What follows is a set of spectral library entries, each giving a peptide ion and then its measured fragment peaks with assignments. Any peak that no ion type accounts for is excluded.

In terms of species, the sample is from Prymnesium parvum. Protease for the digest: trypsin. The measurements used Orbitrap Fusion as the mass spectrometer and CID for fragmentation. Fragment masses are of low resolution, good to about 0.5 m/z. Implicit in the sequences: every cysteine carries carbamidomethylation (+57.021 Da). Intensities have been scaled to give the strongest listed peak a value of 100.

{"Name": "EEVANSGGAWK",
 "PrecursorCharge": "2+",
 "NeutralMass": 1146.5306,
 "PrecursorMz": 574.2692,
 "MZ": [565.2,790.4,719.4,605.4,445.2,411.2,543.3,889.5,340.2,518.4,461.4,983.4],
 "intensity": [100,17,17,15,13,12,11,10,9,7,6,6],
 "ion": ["precursor-18(2+)","y8","y7","y6","y9(2+)","b4-18","b5","y9","b3-18","y5","y4","b10-18"]}
Est. probability: 0.99

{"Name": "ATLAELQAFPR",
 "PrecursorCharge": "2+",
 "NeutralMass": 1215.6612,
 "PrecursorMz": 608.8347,
 "MZ": [272.2,419.2,945.5,798.4,490.3,618.4,860.5,599.3,599.9,731.4,522.8,931.5,727.4,927.6,780.5,581.4,486.3,268.1,357.2,1042.6,468.2,709.4,1044.6,175.2,286.1,917.5],
 "intensity": [100,98,88,71,41,34,32,32,30,29,24,23,22,21,15,13,13,12,10,8,8,6,5,4,4,4],
 "ion": ["y2","y3","b9","b8","y4","y5","y7","b6","precursor-18(2+)","y6","y9(2+)","y8","b7","b9-18","b8-18","b6-18","b5","b3-18","b4","b10","b5-18","b7-18","y9","y1","b3","a9"]}
Est. probability: 0.99

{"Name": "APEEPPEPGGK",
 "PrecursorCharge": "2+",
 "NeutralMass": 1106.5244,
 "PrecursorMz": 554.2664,
 "MZ": [545.3,681.3,427.1,358.2,750.3,518.7,939.4,584.3,298.0,792.3,399.3],
 "intensity": [100,98,56,29,23,20,15,11,8,8,7],
 "ion": ["precursor-18(2+)","y7","b4","y4","b7","y10(2+)","y9","y6","b3","y8-18","a4"]}
Est. probability: 0.99

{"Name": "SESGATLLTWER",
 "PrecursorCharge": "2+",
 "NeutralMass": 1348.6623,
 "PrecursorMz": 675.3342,
 "MZ": [666.8,591.3,704.4,490.2,918.5,817.5,1133.7,628.3,759.5,705.3,860.5,567.4,646.3,741.5,919.5,414.3,304.3,592.4,1134.7,1046.5,515.3,818.4,533.4,491.3,432.2,989.6],
 "intensity": [100,87,71,47,40,31,30,28,24,23,23,23,22,21,17,15,15,14,13,12,11,10,9,9,9,8],
 "ion": ["precursor-18(2+)","y4","y5","y3","y7","y6","y10","b7-18","b8","y5 M+1","b9","y10(2+)","b7","b8-18","y7 M+1","b5-18","y2 or b3","y4 M+1","y10 M+1","b10 or y9","b6-18","y6 M+1","b6","y3 M+1","b5","y8"]}
Est. probability: 0.99

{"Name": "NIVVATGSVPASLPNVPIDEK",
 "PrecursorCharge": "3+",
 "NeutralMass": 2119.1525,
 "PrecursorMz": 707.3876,
 "MZ": [911.5,640.4,456.3,823.6,848.4,912.6,596.3,601.4,841.5,598.4,947.1,426.2,605.4,1078.6,897.5,540.0,1209.6,760.5,228.1,327.2,258.2,1279.8,761.9,602.3,497.4,1096.5,1191.7,556.4,512.7],
 "intensity": [100,35,25,23,22,21,20,18,13,12,12,11,11,9,8,7,7,7,6,6,6,6,5,5,5,4,4,4,4],
 "ion": ["y8","y12(2+)","y8(2+)","b9-18","y17(2+)","y8 M+1","b13-18(2+)","y5","b9","b6","y19(2+)","b4","b13(2+)","b12-18","y18(2+)","b12-18(2+)","b13","b16(2+)","b2","b3","y2-18","y12","y15(2+)","y5 M+1","b5","b12","b13-18","y10(2+)","y9(2+)"]}
Est. probability: 0.99